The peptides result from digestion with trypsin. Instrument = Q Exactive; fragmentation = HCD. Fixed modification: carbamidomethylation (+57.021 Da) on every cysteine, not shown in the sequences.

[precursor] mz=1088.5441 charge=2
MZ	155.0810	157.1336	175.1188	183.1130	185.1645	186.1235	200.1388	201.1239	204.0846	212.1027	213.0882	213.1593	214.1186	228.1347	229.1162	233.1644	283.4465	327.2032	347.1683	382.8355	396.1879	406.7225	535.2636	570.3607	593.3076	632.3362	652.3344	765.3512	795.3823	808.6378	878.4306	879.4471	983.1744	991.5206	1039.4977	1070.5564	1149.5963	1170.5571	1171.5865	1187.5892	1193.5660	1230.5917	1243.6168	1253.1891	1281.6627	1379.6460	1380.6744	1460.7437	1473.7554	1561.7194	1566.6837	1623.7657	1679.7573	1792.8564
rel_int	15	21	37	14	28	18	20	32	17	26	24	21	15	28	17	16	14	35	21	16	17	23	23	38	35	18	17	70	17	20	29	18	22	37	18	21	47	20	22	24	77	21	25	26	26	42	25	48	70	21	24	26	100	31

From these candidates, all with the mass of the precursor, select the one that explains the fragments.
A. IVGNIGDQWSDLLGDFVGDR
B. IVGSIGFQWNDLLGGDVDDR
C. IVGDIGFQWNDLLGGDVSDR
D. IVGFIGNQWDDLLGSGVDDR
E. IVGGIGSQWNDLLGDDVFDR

Answer: A, IVGNIGDQWSDLLGDFVGDR.

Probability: 0.90
Fragment annotation: y1 175.12, a2 185.16, b2 213.16, y3 347.17, y5 593.31, b7-NH3 652.33, y7 765.35, y8 878.43, y9 991.52, y11 1193.57, y12 1379.65, y15 1679.76, y16 1792.86